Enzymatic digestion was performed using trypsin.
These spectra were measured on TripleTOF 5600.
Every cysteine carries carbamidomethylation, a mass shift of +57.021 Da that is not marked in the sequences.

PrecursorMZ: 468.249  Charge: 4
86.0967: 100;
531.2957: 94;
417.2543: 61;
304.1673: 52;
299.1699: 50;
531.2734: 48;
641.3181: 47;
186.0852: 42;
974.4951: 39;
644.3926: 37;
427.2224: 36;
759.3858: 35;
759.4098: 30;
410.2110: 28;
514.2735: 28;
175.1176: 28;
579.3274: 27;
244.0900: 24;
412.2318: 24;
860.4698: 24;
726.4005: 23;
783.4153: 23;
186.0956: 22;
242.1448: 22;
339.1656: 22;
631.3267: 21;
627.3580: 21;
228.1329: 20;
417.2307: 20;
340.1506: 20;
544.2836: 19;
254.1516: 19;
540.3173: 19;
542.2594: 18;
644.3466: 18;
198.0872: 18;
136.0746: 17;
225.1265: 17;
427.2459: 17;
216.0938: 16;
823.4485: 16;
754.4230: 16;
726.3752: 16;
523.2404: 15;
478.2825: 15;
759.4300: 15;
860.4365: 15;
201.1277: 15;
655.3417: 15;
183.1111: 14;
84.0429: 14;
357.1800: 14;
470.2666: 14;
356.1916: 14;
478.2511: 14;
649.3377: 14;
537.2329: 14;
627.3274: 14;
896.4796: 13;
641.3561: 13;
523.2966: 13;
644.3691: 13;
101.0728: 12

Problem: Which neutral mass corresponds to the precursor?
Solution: 1868.967 Da, from (m/z − 1.00728) × 4.

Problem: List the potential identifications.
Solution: ANLQIDQINTDLNLER
Chance of being right: 99%

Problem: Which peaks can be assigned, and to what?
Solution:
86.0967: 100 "immonium L/I";
531.2957: 94 "y4";
417.2543: 61 "?";
304.1673: 52 "y2";
299.1699: 50 "b3";
531.2734: 48 "?";
641.3181: 47 "?";
186.0852: 42 "b2";
974.4951: 39 "y8";
644.3926: 37 "?";
427.2224: 36 "b4";
759.3858: 35 "?";
759.4098: 30 "y6";
410.2110: 28 "b4-NH3";
514.2735: 28 "?";
175.1176: 28 "y1";
579.3274: 27 "?";
244.0900: 24 "?";
412.2318: 24 "?";
860.4698: 24 "?";
726.4005: 23 "?";
783.4153: 23 "?";
186.0956: 22 "?";
242.1448: 22 "?";
339.1656: 22 "?";
631.3267: 21 "?";
627.3580: 21 "y5-NH3";
228.1329: 20 "?";
417.2307: 20 "?";
340.1506: 20 "?";
544.2836: 19 "y9++";
254.1516: 19 "?";
540.3173: 19 "b5";
542.2594: 18 "?";
644.3466: 18 "?";
198.0872: 18 "?";
136.0746: 17 "?";
225.1265: 17 "?";
427.2459: 17 "?";
216.0938: 16 "?";
823.4485: 16 "?";
754.4230: 16 "?";
726.3752: 16 "?";
523.2404: 15 "?";
478.2825: 15 "?";
759.4300: 15 "?";
860.4365: 15 "y7";
201.1277: 15 "?";
655.3417: 15 "b6";
183.1111: 14 "?";
84.0429: 14 "immonium E-H2O";
357.1800: 14 "?";
470.2666: 14 "?";
356.1916: 14 "internal NLQ";
478.2511: 14 "?";
649.3377: 14 "?";
537.2329: 14 "?";
627.3274: 14 "?";
896.4796: 13 "b8";
641.3561: 13 "?";
523.2966: 13 "b5-NH3";
644.3691: 13 "y5";
101.0728: 12 "?"

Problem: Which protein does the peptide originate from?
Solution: Myosin-9 (MYH9, P35579), residues 1755 to 1770.

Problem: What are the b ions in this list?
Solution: b2, b3, b4, b5, b6 and b8.